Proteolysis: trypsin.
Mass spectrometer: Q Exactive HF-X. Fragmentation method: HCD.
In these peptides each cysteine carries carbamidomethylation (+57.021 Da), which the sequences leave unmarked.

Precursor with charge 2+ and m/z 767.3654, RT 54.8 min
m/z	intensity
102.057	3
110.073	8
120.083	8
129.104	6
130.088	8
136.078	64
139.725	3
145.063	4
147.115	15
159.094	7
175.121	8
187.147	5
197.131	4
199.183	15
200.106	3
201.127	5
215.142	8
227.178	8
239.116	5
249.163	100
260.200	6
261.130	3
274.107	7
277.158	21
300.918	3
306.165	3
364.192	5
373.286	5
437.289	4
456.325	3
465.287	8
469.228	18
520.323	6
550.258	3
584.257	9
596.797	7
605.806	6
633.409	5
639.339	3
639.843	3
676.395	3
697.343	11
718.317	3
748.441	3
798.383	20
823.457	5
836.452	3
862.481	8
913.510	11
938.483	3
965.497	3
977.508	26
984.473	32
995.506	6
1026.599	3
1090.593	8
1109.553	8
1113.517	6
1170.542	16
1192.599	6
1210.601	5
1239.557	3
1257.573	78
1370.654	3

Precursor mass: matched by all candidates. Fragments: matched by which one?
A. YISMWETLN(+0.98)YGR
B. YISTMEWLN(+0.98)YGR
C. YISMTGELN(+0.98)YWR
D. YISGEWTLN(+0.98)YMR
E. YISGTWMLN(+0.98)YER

Choose D, YISGEWTLN(+0.98)YMR. Count the b and y ions that match: 6 for A, 6 for B, 6 for C, 13 for D and 7 for E.

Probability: 0.99
What each peak is: 175.12 -> y1, 306.17 -> y2, 469.23 -> y3, 584.26 -> y4, 697.34 -> y5, 984.47 -> y7, 1113.52 -> y8, 1170.54 -> y9, 1257.57 -> y10, 1370.65 -> y11, 277.16 -> b2, 364.19 -> b3, 550.26 -> b5, 1239.56 -> y10-H2O, 249.16 -> a2, 145.06 -> internal SG, 187.15 -> internal TL-CO, 197.13 -> internal TL-H2O, 201.13 -> internal IS, 215.14 -> internal TL, 274.11 -> internal SGE, 102.06 -> immonium E, 136.08 -> immonium Y, 159.09 -> immonium W